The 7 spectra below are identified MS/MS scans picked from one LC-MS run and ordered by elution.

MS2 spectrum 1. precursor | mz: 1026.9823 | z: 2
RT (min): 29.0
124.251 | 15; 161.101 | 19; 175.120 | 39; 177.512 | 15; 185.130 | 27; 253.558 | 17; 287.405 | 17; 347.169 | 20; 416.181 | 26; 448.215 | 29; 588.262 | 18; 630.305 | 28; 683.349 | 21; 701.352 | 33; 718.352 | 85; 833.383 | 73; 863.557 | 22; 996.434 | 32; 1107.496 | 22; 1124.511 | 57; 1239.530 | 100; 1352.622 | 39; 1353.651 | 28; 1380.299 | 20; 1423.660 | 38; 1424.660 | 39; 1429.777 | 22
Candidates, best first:
1) IATSQEAIDQYN[Deamidated]AQATGDR (99%)
Protein's organism: Saccharomyces cerevisiae; Neutral mass: 2051.950 Da
Annotation:
* 1239.530 = y11
* 718.352 = y7
* 833.383 = y8
* 1124.511 = y10
* 1352.622 = y12
* 175.120 = y1
* 1424.660 = y13 M+1
* 1423.660 = y13
* 701.352 = b7
* 996.434 = y9
* 448.215 = y4
* 630.305 = b6
* 185.130 = b2
* 416.181 = internal SQEA
* 1107.496 = y10-NH3
* 683.349 = b7-H2O
* 347.169 = y3

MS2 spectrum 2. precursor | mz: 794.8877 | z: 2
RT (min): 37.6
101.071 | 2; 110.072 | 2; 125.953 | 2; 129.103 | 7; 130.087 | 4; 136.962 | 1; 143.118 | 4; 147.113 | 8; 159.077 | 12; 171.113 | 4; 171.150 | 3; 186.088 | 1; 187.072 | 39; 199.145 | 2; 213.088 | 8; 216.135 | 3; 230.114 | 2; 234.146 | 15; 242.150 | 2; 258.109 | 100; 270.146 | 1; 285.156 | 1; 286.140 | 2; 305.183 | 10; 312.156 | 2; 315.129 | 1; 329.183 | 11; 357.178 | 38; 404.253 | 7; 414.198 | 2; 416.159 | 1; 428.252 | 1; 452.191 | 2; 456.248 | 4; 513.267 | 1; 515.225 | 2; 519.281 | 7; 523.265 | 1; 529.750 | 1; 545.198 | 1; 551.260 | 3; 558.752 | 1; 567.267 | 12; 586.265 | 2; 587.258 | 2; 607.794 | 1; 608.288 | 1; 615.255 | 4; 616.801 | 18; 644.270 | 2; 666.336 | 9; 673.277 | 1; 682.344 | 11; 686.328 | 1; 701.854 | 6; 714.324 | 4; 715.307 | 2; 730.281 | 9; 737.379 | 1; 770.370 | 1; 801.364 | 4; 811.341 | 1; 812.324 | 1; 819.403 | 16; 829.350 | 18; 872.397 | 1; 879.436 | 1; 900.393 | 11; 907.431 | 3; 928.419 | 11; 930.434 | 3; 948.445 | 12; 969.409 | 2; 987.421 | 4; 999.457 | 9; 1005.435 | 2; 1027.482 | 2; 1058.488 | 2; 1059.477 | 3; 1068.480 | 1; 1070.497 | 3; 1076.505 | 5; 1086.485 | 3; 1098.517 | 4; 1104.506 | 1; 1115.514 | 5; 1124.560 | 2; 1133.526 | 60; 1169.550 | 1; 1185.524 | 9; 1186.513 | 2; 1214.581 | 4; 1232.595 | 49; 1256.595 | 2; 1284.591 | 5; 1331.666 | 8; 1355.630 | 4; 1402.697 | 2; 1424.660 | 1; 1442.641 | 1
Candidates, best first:
1) DAAVVGQEHYDVASK (99%)
Protein's organism: Saccharomyces cerevisiae; Neutral mass: 1587.761 Da
Annotation:
* 258.109 = b3
* 1133.526 = y10
* 1232.595 = y11
* 187.072 = b2
* 357.178 = b4
* 616.801 = y11^2
* 819.403 = y7
* 234.146 = y2
* 159.077 = a2
* 567.267 = y10^2
* 948.445 = y8
* 682.344 = y6
* 329.183 = a4
* 305.183 = y3
* 1185.524 = b11
* 666.336 = y12^2
* 147.113 = y1
* 1331.666 = y12
* 404.253 = y4
* 129.103 = y1-H2O
* 519.281 = y5
* 701.854 = y13^2
* 1115.514 = y10-H2O
* 1076.505 = y9
* 1284.591 = b12
* 143.118 = internal AV-CO
* 456.248 = b5
* 1214.581 = y11-H2O
* 1355.630 = b13
* 130.087 = y1-NH3
* 171.113 = internal AV
* 171.150 = internal VV-CO
* 907.431 = b9
* 930.434 = y8-H2O
* 1059.477 = y9-NH3
* 1070.497 = b10
* 216.135 = y2-H2O
* 414.198 = internal VGQE
* 452.191 = internal GQEH
* 1402.697 = y13
* 515.225 = internal HYDV
* 242.150 = internal AAV
* 1256.595 = a12
* 101.071 = immonium Q
* 110.072 = immonium H
* 1058.488 = y9-H2O
* 286.140 = internal DVA
* 230.114 = a3
* 199.145 = internal VV
* 416.159 = internal HYD
* 545.198 = internal EHYD
* 770.370 = b8
* 285.156 = internal VGQ
* 607.794 = y11-H2O^2
* 737.379 = y14^2
* 529.750 = y9-H2O^2
* 558.752 = y10-NH3^2
* 608.288 = y11-NH3^2
* 879.436 = a9
* 428.252 = a5
* 513.267 = b6
* 1424.660 = b14-H2O
* 315.129 = internal GQE
* 186.088 = internal GQ

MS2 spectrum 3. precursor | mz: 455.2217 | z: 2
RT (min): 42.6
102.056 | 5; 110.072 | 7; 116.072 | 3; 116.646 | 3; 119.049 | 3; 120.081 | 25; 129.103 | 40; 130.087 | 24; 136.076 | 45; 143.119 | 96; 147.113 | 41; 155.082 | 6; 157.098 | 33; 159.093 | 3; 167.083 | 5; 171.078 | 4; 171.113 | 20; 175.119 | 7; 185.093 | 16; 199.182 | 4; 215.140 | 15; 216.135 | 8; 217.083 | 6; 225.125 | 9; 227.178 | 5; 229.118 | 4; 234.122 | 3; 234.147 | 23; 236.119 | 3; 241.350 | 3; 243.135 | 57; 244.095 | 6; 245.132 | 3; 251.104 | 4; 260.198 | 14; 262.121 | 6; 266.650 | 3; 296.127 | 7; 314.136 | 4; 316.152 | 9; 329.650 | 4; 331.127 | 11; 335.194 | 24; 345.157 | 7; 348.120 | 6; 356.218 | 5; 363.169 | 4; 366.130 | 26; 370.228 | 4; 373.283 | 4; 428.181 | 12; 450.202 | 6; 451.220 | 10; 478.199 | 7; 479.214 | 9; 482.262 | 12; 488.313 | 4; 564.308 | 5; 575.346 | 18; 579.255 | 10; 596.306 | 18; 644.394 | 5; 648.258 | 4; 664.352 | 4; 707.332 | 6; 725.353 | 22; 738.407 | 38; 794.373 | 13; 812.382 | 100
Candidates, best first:
1) PSENFTSK (99%)
Protein's organism: Saccharomyces cerevisiae; Neutral mass: 908.429 Da
Annotation:
* 812.382 = y7
* 147.113 = y1
* 129.103 = y1-H2O
* 157.098 = a2
* 120.081 = immonium F
* 130.087 = y1-NH3
* 335.194 = y3
* 234.147 = y2
* 725.353 = y6
* 596.306 = y5
* 185.093 = b2
* 794.373 = y7-H2O
* 482.262 = y4
* 428.181 = b4
* 331.127 = internal SEN
* 216.135 = y2-H2O
* 478.199 = internal SENF
* 296.127 = b3-H2O
* 345.157 = internal NFT-H2O
* 244.095 = internal EN
* 450.202 = internal NFTS
* 262.121 = internal NF
* 217.083 = internal SE
* 707.332 = y6-H2O
* 167.083 = b2-H2O
* 102.056 = immonium E
* 363.169 = internal NFT
* 314.136 = b3

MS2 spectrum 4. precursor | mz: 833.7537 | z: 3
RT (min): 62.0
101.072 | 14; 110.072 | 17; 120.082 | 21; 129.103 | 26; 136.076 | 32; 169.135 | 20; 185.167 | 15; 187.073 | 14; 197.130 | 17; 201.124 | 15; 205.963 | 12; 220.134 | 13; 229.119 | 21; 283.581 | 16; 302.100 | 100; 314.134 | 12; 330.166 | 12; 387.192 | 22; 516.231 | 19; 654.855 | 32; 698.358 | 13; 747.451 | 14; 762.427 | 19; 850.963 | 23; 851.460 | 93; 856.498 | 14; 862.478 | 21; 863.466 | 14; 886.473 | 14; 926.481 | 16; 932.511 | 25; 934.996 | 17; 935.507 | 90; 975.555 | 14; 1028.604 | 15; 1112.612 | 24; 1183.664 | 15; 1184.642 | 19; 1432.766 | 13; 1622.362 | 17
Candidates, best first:
1) ADDLTDPAPATTFAHLDATTVLSR (90%)
Protein's organism: Saccharomyces cerevisiae; Neutral mass: 2498.239 Da
Annotation:
* 302.100 = b3
* 1112.612 = y10
* 850.963 = y16^2
* 120.082 = immonium F
* 862.478 = y8
* 516.231 = b5
* 110.072 = immonium H
* 934.996 = y18^2
* 926.481 = y18-NH3^2
* 1183.664 = y11
* 187.073 = b2
* 886.473 = y17^2
* 975.555 = y9
* 747.451 = y7
* 330.166 = internal DLT

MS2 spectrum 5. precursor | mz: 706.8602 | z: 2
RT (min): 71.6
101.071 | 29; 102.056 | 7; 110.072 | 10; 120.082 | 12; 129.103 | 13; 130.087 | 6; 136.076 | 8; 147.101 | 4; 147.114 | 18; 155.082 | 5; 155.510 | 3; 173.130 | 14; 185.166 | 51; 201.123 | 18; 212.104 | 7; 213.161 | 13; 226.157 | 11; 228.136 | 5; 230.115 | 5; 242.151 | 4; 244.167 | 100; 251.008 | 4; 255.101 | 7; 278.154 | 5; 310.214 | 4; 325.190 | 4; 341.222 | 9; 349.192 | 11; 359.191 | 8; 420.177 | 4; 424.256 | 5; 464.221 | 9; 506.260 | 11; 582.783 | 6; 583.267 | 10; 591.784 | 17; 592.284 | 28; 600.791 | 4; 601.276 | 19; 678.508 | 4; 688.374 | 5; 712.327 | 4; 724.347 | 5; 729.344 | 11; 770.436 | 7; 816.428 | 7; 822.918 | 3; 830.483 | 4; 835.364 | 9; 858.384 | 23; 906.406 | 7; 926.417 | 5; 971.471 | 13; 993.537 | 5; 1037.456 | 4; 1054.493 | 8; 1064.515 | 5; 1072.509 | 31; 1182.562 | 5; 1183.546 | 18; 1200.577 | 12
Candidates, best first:
1) LVQTLEQHDAMK (90%)
Protein's organism: Saccharomyces cerevisiae; Neutral mass: 1411.706 Da
Annotation:
* 185.166 = a2
* 1072.509 = y9
* 101.071 = immonium Q
* 592.284 = y10-NH3^2
* 858.384 = y7
* 601.276 = y5
* 1183.546 = y10-NH3
* 147.114 = y1
* 591.784 = y10-H2O^2
* 971.471 = y8
* 213.161 = b2
* 129.103 = y1-H2O
* 1200.577 = y10
* 349.192 = y3
* 729.344 = y6
* 583.267 = y5-H2O
* 110.072 = immonium H
* 464.221 = y4
* 341.222 = b3
* 1054.493 = y9-H2O
* 212.104 = internal QT-H2O
* 102.056 = immonium E
* 130.087 = y1-NH3
* 278.154 = y2
* 424.256 = b4-H2O
* 1182.562 = y10-H2O
* 228.136 = internal VQ
* 230.115 = internal QT
* 600.791 = y10^2

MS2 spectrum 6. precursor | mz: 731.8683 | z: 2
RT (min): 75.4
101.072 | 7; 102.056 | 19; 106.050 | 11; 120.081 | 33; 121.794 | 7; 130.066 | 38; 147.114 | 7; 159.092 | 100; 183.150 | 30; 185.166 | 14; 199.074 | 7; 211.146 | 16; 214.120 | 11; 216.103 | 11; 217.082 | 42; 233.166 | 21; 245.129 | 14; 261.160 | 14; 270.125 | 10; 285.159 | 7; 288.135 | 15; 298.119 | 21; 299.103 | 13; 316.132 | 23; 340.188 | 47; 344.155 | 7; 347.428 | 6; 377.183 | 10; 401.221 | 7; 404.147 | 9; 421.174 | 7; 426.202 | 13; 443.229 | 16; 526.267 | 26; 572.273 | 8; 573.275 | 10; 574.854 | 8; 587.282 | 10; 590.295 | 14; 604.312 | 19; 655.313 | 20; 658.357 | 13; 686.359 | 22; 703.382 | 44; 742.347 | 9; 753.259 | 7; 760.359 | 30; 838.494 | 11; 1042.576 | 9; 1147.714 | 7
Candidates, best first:
1) IFSAANVPIEWES (85%)
2) something unlisted (15%)
Protein's organism: Saccharomyces cerevisiae; Neutral mass: 1461.722 Da
Annotation:
* 159.092 = immonium W
* 340.188 = internal PIE
* 703.382 = b7
* 217.082 = y2-H2O
* 120.081 = immonium F
* 760.359 = y6
* 183.150 = internal PI-CO
* 526.267 = internal PIEW
* 316.132 = internal EW
* 686.359 = b7-NH3
* 233.166 = a2
* 298.119 = internal EW-H2O
* 655.313 = internal PIEWE
* 102.056 = immonium E
* 604.312 = b6
* 211.146 = internal PI
* 288.135 = internal EW-CO
* 261.160 = b2
* 214.120 = internal NV
* 106.050 = y1
* 587.282 = b6-NH3
* 377.183 = internal FSAA
* 1042.576 = b10
* 742.347 = y6-H2O
* 285.159 = internal ANV
* 421.174 = y3
* 401.221 = b4-H2O

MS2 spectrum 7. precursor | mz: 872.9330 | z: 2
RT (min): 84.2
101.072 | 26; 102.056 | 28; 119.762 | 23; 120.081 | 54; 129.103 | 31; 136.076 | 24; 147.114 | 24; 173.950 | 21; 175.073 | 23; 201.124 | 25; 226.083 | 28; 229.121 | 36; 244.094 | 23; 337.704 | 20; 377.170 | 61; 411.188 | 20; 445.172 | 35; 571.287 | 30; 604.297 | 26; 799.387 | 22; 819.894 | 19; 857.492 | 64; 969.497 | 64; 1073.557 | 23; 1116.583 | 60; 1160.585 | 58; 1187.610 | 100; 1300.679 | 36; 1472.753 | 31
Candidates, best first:
1) AGGSGDIAFGLLDHAESK (90%)
Protein's organism: Saccharomyces cerevisiae; Neutral mass: 1743.851 Da
Annotation:
* 1187.610 = y11
* 969.497 = y9
* 1116.583 = y10
* 120.081 = immonium F
* 1300.679 = y12
* 229.121 = internal DI
* 445.172 = b6
* 129.103 = y1-H2O
* 1472.753 = y14
* 571.287 = y5
* 102.056 = immonium E
* 101.072 = a2
* 201.124 = internal DI-CO
* 147.114 = y1
* 799.387 = y7

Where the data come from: This one is from Saccharomyces cerevisiae. Sample conditions: material: mitochondria; genotype: wild type; method: Orbitrap Exploris 480, DDA positive mode. Protein digestion was performed with trypsin. Peptide fragmentation: HCD.